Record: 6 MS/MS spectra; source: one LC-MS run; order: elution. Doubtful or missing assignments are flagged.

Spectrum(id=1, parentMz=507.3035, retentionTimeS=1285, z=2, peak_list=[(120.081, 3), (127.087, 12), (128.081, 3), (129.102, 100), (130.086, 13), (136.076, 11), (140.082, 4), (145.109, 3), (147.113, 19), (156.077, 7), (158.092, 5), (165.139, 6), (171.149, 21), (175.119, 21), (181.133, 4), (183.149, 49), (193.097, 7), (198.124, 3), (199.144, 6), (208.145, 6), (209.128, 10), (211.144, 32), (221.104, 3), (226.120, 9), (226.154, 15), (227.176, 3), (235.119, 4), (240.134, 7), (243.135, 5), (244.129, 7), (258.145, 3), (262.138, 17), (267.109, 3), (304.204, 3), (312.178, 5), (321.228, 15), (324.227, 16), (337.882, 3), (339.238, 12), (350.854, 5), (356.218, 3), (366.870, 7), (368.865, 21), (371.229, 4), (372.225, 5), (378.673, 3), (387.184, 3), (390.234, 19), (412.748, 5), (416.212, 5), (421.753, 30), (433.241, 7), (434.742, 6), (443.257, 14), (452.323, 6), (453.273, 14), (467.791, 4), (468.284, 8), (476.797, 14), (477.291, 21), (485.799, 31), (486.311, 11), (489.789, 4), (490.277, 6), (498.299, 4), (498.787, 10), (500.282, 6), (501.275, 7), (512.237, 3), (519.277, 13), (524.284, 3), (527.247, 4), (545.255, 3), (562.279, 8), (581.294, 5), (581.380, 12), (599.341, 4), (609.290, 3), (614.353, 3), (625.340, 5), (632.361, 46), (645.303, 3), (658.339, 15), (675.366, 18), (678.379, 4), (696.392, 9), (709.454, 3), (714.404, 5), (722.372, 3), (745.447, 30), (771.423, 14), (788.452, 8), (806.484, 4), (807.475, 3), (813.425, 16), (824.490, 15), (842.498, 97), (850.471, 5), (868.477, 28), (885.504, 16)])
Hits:
1. KPILEK[Carbamyl]DK 85%
2. other 15%
Precursor error: +0.7 ppm
Bonds covered: 7 of 7
Residues whose order the peaks leave open: none
Annotation:
| m/z | ion |
|---|---|
| 129.102 | y1-H2O |
| 868.477 | y7-NH3 |
| 147.113 | y1 |
| 675.366 | y5 |
| 262.138 | y2 |
| 885.504 | y7 |
| 324.227 | internal-PIL |
| 658.339 | y5-NH3 |
| 321.228 | b3-H2O |
| 226.154 | b2 |
| 453.273 | internal-PILE |
| 443.257 | y7^2 |
| 771.423 | y6-NH3 |
| 130.086 | y1-NH3 |
| 339.238 | b3 |
| 209.128 | b2-NH3 |
| 498.787 | parent-NH3^2 |
| 788.452 | y6 |
| 562.279 | y4 |
| 433.241 | y3 |
| 244.129 | y2-H2O |
| 434.742 | y7-NH3^2 |
| 208.145 | b2-H2O |
| 452.323 | b4 |
| 850.471 | b7-NH3 |
| 416.212 | y3-NH3 |
| 498.299 | parent-H2O^2 |
| 356.218 | internal-ILE |
| 545.255 | y4-NH3 |

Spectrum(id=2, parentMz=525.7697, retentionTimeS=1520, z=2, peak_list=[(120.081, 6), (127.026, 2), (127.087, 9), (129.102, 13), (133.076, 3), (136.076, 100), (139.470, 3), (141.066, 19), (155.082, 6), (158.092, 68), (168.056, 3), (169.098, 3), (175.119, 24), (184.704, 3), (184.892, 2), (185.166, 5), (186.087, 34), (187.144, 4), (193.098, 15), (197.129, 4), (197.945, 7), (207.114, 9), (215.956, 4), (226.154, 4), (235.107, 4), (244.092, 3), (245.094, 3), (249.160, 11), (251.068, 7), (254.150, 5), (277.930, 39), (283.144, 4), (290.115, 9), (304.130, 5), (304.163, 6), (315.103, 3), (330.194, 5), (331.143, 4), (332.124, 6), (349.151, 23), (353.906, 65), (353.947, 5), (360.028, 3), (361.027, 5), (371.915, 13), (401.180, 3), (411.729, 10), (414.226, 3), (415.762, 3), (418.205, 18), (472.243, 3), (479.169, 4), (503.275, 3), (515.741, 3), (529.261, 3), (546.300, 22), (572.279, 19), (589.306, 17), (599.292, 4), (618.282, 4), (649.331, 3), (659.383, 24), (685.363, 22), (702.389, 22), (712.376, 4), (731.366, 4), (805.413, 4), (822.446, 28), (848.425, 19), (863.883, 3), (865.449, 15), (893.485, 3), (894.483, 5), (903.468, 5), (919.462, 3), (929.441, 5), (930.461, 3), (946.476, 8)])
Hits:
1. NAYLK[Carbamyl]NER 90%
Precursor error: -0.5 ppm
Bonds covered: 6 of 7
Residues whose order the peaks leave open: N1-A2
Annotation:
| m/z | ion |
|---|---|
| 136.076 | immonium Y |
| 158.092 | a2 |
| 186.087 | b2 |
| 175.119 | y1 |
| 349.151 | b3 |
| 685.363 | y5-NH3 |
| 702.389 | y5 |
| 572.279 | y4-NH3 |
| 848.425 | y6-NH3 |
| 418.205 | y3 |
| 589.306 | y4 |
| 865.449 | y6 |
| 207.114 | internal-AY-CO |
| 304.163 | y2 |
| 332.124 | b3-NH3 |
| 331.143 | b3-H2O |
| 235.107 | internal-AY |
| 919.462 | y7-NH3 |
| 401.180 | y3-NH3 |
| 244.092 | internal-NE |

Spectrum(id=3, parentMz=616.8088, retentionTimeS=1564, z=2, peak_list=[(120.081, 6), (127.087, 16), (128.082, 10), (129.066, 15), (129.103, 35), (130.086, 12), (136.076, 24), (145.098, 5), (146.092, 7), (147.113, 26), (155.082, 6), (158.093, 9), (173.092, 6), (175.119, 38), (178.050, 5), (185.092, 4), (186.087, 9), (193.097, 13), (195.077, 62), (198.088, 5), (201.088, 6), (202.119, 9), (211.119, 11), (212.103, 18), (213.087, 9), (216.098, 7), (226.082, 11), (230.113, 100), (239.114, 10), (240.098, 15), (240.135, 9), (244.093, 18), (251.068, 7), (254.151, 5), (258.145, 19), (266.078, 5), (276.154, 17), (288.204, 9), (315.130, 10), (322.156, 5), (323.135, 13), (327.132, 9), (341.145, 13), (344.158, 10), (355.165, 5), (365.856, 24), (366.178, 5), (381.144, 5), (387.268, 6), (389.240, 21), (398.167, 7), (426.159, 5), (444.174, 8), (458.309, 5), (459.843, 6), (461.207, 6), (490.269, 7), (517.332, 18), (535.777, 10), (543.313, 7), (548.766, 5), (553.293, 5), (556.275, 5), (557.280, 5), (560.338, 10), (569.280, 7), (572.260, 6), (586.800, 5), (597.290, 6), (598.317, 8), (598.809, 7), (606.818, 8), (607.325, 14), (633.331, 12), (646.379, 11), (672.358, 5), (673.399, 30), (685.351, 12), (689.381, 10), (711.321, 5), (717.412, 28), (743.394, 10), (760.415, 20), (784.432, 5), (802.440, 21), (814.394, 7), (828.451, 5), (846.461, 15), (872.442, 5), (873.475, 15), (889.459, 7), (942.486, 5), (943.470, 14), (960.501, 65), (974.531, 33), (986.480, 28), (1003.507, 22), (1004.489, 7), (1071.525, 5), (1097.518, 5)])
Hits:
1. TQNEAEK[Carbamyl]LEK 90%
Precursor error: -1.1 ppm
Bonds covered: 8 of 9
Residues whose order the peaks leave open: T1-Q2
Annotation:
| m/z | ion |
|---|---|
| 230.113 | b2 |
| 129.103 | y1-H2O |
| 986.480 | y8-NH3 |
| 147.113 | y1 |
| 1003.507 | y8 |
| 389.240 | y3 |
| 760.415 | y6 |
| 258.145 | y2-H2O |
| 212.103 | b2-H2O |
| 276.154 | y2 |
| 130.086 | y1-NH3 |
| 344.158 | b3 |
| 560.338 | y4 |
| 743.394 | y6-NH3 |
| 315.130 | internal-NEA |
| 689.381 | y5 |
| 213.087 | b2-NH3 |
| 202.119 | a2 |
| 327.132 | b3-NH3 |
| 444.174 | internal-NEAE |
| 889.459 | y7 |
| 543.313 | y4-NH3 |
| 557.280 | y9-H2O^2 |
| 672.358 | y5-NH3 |
| 872.442 | y7-NH3 |

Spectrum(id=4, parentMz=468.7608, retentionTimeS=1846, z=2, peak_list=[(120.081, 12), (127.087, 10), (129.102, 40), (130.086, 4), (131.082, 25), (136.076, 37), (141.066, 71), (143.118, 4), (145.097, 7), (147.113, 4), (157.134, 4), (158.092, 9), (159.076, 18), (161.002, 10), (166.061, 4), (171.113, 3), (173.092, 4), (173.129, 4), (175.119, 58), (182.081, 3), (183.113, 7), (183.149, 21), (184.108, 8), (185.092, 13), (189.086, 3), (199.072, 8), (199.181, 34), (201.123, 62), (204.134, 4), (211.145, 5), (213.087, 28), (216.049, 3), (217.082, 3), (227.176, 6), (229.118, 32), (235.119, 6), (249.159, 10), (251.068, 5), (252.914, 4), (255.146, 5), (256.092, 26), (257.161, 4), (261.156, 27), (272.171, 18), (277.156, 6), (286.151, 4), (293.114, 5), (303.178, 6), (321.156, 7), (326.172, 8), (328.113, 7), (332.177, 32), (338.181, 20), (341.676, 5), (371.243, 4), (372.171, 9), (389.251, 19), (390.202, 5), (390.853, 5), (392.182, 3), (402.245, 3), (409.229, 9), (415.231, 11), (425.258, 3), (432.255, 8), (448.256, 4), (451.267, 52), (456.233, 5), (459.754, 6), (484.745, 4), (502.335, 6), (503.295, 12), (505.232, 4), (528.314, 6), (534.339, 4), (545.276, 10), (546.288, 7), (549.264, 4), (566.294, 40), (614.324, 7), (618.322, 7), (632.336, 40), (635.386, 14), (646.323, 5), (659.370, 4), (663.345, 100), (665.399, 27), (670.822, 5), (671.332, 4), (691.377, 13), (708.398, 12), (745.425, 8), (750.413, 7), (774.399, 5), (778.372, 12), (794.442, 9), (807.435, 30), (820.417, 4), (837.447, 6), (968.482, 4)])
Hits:
1. VEYLK[Carbamyl]GGK 75%
2. other 25%
Annotation:
| m/z | ion |
|---|---|
| 201.123 | a2 |
| 129.102 | y1-H2O |
| 136.076 | immonium Y |
| 229.118 | b2 |
| 261.156 | y3 |
| 691.377 | y6-NH3 |
| 708.398 | y6 |
| 415.231 | y4-NH3 |
| 432.255 | y4 |
| 528.314 | y5-NH3 |
| 837.447 | y7 |
| 459.754 | parent-H2O^2 |
| 820.417 | y7-NH3 |
| 130.086 | y1-NH3 |
| 147.113 | y1 |
| 204.134 | y2 |
| 392.182 | b3 |

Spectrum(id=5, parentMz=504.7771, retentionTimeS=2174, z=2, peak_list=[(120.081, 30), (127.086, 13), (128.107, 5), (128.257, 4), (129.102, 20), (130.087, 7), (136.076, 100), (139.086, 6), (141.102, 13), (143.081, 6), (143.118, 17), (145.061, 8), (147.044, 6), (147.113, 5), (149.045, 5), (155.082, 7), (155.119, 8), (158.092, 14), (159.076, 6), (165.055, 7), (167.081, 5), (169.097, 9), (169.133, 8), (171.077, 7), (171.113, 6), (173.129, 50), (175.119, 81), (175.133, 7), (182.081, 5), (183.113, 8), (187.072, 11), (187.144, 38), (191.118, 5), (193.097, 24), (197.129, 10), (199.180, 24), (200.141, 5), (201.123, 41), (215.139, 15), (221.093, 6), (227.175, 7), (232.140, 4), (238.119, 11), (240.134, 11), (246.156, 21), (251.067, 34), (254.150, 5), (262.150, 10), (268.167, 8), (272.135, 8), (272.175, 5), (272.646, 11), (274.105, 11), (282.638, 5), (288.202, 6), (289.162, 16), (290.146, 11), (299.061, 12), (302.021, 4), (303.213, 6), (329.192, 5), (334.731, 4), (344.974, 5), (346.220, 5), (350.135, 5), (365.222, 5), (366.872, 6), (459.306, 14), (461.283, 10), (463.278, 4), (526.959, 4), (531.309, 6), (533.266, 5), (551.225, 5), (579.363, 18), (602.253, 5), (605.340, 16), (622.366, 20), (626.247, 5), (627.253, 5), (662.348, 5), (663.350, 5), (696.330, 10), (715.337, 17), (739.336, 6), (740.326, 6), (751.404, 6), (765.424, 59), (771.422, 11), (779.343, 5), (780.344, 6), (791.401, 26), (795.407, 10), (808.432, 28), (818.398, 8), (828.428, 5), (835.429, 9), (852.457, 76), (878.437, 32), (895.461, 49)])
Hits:
1. ISGEYLK[Carbamyl]R 90%
Precursor error: -0.3 ppm
Bonds covered: 7 of 7
Residues whose order the peaks leave open: none
Annotation:
| m/z | ion |
|---|---|
| 136.076 | immonium Y |
| 175.119 | y1 |
| 173.129 | a2 |
| 895.461 | y7 |
| 201.123 | b2 |
| 878.437 | y7-NH3 |
| 808.432 | y6 |
| 791.401 | y6-NH3 |
| 622.366 | y4 |
| 605.340 | y4-NH3 |
| 158.092 | y1-NH3 |
| 459.306 | y3 |
| 240.134 | b3-H2O |
| 274.105 | internal-SGE |
| 183.113 | b2-H2O |
| 751.404 | y5 |
| 350.135 | internal-GEY |
| 346.220 | y2 |
| 329.192 | y2-NH3 |

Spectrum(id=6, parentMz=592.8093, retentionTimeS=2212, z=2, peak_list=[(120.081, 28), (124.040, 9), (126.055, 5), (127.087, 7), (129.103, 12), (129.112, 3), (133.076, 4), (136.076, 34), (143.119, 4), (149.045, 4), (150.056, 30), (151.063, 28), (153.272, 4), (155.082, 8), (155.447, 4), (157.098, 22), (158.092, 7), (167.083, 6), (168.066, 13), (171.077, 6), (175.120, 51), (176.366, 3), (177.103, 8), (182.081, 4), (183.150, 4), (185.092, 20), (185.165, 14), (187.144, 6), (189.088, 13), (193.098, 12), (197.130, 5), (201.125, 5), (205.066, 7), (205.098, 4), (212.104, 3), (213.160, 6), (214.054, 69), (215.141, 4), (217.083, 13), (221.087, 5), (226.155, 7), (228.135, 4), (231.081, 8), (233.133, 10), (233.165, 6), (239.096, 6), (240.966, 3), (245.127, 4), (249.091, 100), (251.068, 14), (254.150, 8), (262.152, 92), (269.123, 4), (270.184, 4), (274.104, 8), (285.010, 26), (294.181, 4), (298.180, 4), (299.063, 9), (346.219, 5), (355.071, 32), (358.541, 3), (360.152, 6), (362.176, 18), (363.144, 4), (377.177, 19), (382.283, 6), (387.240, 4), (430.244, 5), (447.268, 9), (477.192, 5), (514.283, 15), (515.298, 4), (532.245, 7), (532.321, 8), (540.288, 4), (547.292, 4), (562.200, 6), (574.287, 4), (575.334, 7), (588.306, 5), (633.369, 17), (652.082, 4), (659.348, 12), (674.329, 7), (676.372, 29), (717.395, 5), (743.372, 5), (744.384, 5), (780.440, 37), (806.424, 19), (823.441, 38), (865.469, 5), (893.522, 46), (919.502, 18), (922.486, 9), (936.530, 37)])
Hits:
1. TM[Oxidation]IFTQTK[Carbamyl]R 90%
Precursor error: +1.8 ppm
Bonds covered: 7 of 8
Residues whose order the peaks leave open: T1-M2
Annotation:
| m/z | ion |
|---|---|
| 249.091 | b2 |
| 175.120 | y1 |
| 823.441 | y6 |
| 936.530 | y7 |
| 676.372 | y5 |
| 120.081 | immonium F |
| 185.092 | b2-CH4SO |
| 806.424 | y6-NH3 |
| 919.502 | y7-NH3 |
| 362.176 | b3 |
| 659.348 | y5-NH3 |
| 447.268 | y3 |
| 231.081 | b2-H2O |
| 158.092 | y1-NH3 |
| 575.334 | y4 |
| 346.219 | y2 |
| 430.244 | y3-NH3 |
| 129.112 | immonium R |

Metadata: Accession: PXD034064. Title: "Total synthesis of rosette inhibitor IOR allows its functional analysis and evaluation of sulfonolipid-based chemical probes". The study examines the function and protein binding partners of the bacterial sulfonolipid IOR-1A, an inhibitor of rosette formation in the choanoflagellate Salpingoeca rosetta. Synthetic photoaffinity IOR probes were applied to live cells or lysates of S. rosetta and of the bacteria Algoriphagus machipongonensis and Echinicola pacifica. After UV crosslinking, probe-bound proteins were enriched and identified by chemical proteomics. The proteins underwent trypsin digestion.